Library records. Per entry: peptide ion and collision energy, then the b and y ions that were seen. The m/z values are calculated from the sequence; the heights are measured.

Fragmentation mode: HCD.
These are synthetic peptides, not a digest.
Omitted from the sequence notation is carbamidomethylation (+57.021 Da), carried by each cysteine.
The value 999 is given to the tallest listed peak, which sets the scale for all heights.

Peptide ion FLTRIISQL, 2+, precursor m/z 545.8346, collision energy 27
959.567 | 470 "b(8)"; 943.594 | 80 "y(8)"; 831.509 | 619 "b(7)"; 830.509 | 679 "y(7)"; 744.477 | 999 "b(6)";
729.462 | 50 "y(6)"; 631.393 | 270 "b(5)"; 518.309 | 210 "b(4)"; 480.287 | 40 "b(8) 2+"; 460.277 | 10 "y(4)";
416.258 | 70 "b(7) 2+"; 415.758 | 80 "y(7) 2+"; 372.742 | 60 "b(6) 2+"; 362.207 | 20 "b(3)"; 347.193 | 170 "y(3)";
316.200 | 40 "b(5) 2+"; 261.160 | 260 "b(2)"; 260.160 | 110 "y(2)"; 132.102 | 220 "y(1)"

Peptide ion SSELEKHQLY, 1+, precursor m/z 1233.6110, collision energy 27
1059.547 | 20 "y(8)"; 1052.537 | 999 "b(9)"; 939.453 | 779 "b(8)"; 930.504 | 70 "y(7)"; 817.420 | 80 "y(6)";
811.394 | 130 "b(7)"; 688.378 | 280 "y(5)"; 674.336 | 60 "b(6)"; 560.283 | 669 "y(4)"; 546.241 | 150 "b(5)";
423.224 | 30 "y(3)"; 417.198 | 70 "b(4)"; 304.114 | 60 "b(3)"; 182.081 | 10 "y(1)"

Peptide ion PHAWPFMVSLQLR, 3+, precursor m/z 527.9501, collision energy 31
993.555 | 30 "y(8)"; 966.465 | 20 "b(8)"; 867.397 | 260 "b(7)"; 846.487 | 230 "y(7)"; 736.357 | 420 "b(6)";
715.446 | 539 "y(6)"; 616.378 | 999 "y(5)"; 589.288 | 70 "b(5)"; 529.346 | 230 "y(4)"; 527.252 | 20 "b(9) 2+";
492.235 | 260 "b(4)"; 434.202 | 50 "b(7) 2+"; 416.262 | 190 "y(3)"; 368.682 | 50 "b(6) 2+"; 358.227 | 20 "y(6) 2+";
308.692 | 10 "y(5) 2+"; 306.156 | 80 "b(3)"; 295.148 | 140 "b(5) 2+"; 288.203 | 60 "y(2)"; 265.176 | 10 "y(4) 2+";
246.621 | 20 "b(4) 2+"; 235.119 | 120 "b(2)"; 175.119 | 70 "y(1)"

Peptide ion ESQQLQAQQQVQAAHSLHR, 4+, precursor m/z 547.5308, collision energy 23
913.437 | 27 "b(8)"; 785.379 | 108 "b(7)"; 737.387 | 540 "y(13) 2+"; 714.342 | 243 "b(6)"; 701.869 | 243 "y(12) 2+";
649.353 | 27 "y(5)"; 637.839 | 999 "y(11) 2+"; 614.994 | 27 "y(16) 3+"; 586.283 | 324 "b(5)"; 573.810 | 648 "y(10) 2+";
572.308 | 189 "y(15) 3+"; 534.613 | 351 "y(14) 3+"; 509.781 | 513 "y(9) 2+"; 491.927 | 297 "y(13) 3+"; 473.199 | 189 "b(4)";
468.248 | 162 "y(12) 3+"; 460.246 | 189 "y(8) 2+"; 425.562 | 108 "y(11) 3+"; 175.119 | 108 "y(1)"

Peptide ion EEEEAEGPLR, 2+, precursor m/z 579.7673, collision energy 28
1029.485 | 10 "y(9)"; 900.442 | 390 "y(8)"; 771.400 | 350 "y(7)"; 717.257 | 10 "b(6)"; 642.357 | 689 "y(6)";
588.215 | 20 "b(5)"; 571.320 | 659 "y(5)"; 517.178 | 30 "b(4)"; 515.246 | 10 "y(9) 2+"; 450.725 | 20 "y(8) 2+";
442.277 | 999 "y(4)"; 388.135 | 60 "b(3)"; 385.256 | 160 "y(3)"; 321.682 | 20 "y(6) 2+"; 288.203 | 20 "y(2)";
259.092 | 410 "b(2)"; 175.119 | 100 "y(1)"